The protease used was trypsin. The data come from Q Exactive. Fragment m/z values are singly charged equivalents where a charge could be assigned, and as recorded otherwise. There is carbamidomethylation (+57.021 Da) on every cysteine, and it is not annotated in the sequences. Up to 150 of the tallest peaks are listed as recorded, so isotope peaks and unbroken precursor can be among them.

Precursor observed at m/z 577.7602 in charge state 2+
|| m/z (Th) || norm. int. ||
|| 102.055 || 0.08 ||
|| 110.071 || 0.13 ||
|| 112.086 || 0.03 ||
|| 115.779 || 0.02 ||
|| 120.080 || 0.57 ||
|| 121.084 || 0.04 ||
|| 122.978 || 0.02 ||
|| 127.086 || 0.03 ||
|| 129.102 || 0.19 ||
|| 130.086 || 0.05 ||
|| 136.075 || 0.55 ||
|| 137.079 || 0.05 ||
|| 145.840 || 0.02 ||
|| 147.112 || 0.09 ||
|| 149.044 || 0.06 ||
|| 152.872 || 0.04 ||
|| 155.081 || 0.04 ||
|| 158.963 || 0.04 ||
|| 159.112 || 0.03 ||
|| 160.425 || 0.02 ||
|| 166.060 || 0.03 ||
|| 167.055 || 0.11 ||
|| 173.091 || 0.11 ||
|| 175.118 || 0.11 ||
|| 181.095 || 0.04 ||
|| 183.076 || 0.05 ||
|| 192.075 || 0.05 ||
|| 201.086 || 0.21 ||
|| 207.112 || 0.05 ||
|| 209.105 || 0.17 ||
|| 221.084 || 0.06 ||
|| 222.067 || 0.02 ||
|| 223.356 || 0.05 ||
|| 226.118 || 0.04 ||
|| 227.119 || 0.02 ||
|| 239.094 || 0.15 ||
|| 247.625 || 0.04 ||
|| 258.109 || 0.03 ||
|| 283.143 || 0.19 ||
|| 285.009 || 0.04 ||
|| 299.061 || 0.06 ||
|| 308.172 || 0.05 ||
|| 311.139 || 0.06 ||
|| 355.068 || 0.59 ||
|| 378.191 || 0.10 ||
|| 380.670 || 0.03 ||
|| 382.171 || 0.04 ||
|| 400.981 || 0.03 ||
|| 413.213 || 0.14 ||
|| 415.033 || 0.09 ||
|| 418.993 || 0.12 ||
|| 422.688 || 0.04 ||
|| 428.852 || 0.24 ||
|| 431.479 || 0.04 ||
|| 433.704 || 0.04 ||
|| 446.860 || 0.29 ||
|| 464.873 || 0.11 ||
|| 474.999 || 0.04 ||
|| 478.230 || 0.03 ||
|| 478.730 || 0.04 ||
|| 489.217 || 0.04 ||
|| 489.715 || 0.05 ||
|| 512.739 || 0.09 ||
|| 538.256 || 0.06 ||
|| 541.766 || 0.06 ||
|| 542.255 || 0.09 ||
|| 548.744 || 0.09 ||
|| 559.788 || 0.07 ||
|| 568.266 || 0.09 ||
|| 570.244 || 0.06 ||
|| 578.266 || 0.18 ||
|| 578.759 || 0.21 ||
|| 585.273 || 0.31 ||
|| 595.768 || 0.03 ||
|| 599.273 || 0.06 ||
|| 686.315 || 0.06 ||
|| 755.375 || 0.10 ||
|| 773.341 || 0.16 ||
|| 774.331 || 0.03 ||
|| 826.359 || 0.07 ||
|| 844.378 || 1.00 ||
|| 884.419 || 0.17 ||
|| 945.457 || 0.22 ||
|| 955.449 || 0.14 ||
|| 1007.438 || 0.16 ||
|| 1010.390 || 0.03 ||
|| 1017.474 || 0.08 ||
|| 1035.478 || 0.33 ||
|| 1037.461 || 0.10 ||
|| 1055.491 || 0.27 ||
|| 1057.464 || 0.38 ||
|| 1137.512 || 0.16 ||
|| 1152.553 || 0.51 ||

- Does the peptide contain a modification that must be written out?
  No, none to report.

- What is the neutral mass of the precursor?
  Computed: 1153.506 Da. Method: (m/z − 1.00728) × 2.

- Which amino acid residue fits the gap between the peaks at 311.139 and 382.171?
  They sit 71.032 apart, and that matches alanine (A) (residue mass 71.037).

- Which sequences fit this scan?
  {"FYASSGEHEK": "99%"}

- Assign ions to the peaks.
  102.055 [imm E] | 110.071 [imm H] | 120.080 [imm F] | 121.084 [imm F isotope] | 129.102 [y1-H2O] | 130.086 [y1-NH3] | 136.075 [imm Y] | 137.079 [imm Y isotope] | 147.112 [y1] | 283.143 [a2] | 311.139 [b2] | 382.171 [b3] | 413.213 [y3] | 422.688 [y8²⁺] | 542.255 [y4] | 599.273 [y5] | 686.315 [y6] | 773.341 [y7] | 826.359 [y8-H2O] | 844.378 [y8] | 1007.438 [y9]

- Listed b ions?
  b2 and b3.

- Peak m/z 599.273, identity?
  You are looking at y5 at m/z 599.273, which corresponds to the last 5 residues (GEHEK), charge 1+.

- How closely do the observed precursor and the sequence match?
  Taking 577.7593 as the calculated m/z, the error equals +1.6 ppm.

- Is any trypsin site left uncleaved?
  Missed cleavages: none.